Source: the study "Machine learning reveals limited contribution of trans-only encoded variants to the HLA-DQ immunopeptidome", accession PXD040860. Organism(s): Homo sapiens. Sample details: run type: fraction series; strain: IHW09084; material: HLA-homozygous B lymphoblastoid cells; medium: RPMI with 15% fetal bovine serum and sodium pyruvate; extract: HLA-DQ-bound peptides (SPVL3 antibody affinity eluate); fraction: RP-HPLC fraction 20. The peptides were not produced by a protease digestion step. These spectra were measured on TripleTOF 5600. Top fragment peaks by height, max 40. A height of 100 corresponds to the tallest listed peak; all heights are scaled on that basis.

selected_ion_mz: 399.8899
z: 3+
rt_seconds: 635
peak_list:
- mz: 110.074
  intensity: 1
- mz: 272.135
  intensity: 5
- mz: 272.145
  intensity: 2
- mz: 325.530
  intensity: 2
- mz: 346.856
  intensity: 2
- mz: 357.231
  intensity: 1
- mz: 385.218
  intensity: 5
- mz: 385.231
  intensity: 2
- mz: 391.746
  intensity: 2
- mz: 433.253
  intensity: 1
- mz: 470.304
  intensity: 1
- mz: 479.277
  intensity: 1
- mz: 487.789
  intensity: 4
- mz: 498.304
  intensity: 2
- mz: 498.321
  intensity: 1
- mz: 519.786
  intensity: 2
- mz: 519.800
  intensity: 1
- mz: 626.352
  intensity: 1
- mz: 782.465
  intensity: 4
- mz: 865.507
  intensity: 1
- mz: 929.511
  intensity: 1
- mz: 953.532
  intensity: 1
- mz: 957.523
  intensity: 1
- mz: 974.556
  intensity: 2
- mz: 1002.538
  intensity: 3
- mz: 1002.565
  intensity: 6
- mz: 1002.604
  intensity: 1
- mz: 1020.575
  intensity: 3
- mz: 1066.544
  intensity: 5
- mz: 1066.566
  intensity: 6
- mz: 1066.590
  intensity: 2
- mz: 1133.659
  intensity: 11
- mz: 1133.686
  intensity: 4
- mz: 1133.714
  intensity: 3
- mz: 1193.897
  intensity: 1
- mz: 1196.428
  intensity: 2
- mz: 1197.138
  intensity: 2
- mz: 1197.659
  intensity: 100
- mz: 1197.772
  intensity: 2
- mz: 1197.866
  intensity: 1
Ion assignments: 272.135 (b(2)), 385.218 (b(3)), 498.304 (b(4)), 626.352 (b(5)), 782.465 (b(6)), 929.511 (b(7)), 1066.566 (b(8)), 865.507 (b(7)-CH4SO), 1002.565 (b(8)-CH4SO), 357.231 (a(3)), 1197.659 (prec), 110.074 (H immonium)
Proposed sequence: RDIIQRM[Oxidation]HL
Chance of being right: 0.90
Modifications: oxidation on M7
Molecular formula: C50H88N18O14S
Monoisotopic mass: 1196.6448 Da
Explained intensity: 67%
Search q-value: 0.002
Precursor neutral mass: 1196.648 Da